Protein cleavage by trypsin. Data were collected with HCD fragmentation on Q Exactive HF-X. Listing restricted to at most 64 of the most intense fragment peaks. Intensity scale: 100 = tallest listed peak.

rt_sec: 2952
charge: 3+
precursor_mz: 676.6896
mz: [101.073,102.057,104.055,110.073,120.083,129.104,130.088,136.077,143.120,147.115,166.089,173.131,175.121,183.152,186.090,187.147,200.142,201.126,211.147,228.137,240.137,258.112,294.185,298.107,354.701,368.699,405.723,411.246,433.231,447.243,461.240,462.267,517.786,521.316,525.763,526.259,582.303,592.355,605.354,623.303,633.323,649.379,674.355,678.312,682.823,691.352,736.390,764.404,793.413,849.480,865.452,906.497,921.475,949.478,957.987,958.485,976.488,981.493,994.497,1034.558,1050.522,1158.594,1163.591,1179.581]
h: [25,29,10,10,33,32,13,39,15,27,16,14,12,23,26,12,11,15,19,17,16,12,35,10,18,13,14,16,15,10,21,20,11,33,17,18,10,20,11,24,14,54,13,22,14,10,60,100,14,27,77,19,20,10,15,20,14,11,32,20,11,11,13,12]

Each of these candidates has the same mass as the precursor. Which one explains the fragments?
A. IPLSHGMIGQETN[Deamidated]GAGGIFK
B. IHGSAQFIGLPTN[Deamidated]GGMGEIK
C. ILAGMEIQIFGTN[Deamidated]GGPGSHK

A = IPLSHGMIGQETN[Deamidated]GAGGIFK.

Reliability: 99%
Fragment annotation: 101.073 Imm-Q; 102.057 Imm-E; 104.055 Imm-M; 110.073 Imm-H; 120.083 Imm-F; 129.104 y1-H2O; 130.088 y1-NH3; 147.115 y1; 173.131 LS-CO internal; 183.152 a2; 186.090 GQ internal; 201.126 LS internal; 211.147 b2; 228.137 GGI internal; 258.112 QE internal; 294.185 y2; 368.699 b7++; 433.231 y9++; 517.786 b10++; 521.316 y5; 582.303 b11++; 592.355 y6; 605.354 b6; 623.303 PLSHGM internal; 649.379 y7; 736.390 b7; 764.404 y8; 849.480 b8; 865.452 y9; 906.497 b9; 949.478 y19-NH3++; 957.987 y19++; 958.485 y19++ iso1; 976.488 y10-H2O; 994.497 y10; 1034.558 b10; 1179.581 y12